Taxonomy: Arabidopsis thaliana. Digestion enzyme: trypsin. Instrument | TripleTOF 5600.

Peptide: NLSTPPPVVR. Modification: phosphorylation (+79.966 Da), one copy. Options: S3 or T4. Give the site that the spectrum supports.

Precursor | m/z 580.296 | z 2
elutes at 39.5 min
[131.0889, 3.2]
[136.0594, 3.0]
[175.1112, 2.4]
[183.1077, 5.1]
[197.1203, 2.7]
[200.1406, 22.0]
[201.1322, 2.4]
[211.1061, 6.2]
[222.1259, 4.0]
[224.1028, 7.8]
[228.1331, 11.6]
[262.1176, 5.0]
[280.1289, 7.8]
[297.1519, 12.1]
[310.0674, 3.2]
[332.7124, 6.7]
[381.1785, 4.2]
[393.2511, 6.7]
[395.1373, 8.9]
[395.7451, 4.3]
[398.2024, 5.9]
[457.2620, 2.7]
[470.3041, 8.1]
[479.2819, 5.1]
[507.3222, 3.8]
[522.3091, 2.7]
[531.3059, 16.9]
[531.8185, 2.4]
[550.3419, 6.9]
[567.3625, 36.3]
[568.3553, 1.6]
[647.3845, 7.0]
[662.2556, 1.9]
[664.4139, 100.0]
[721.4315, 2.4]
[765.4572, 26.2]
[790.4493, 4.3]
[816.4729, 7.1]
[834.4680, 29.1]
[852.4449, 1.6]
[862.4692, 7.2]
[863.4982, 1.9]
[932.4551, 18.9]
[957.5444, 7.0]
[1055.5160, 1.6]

Modified at S3: NLS(ph)TPPPVVR. The fragment evidence, b3+ at 395.1373 and y7+ at 765.4572, agrees with S3 but not with T4.

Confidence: firm
Ion assignments: 200.1406 -> a2+, 211.1061 -> b2-NH3+, 228.1331 -> b2+, 297.1519 -> b3-H3PO4+, 332.7124 -> y6++, 393.2511 -> int(PPVV), 395.1373 -> b3+, 398.2024 -> b4-H3PO4+, 470.3041 -> y4+, 531.3059 -> p-H3PO4++, 550.3419 -> y5-NH3+, 567.3625 -> y5+, 647.3845 -> y6-NH3+, 664.4139 -> y6+, 765.4572 -> y7+, 834.4680 -> y8-H3PO4+, 932.4551 -> y8+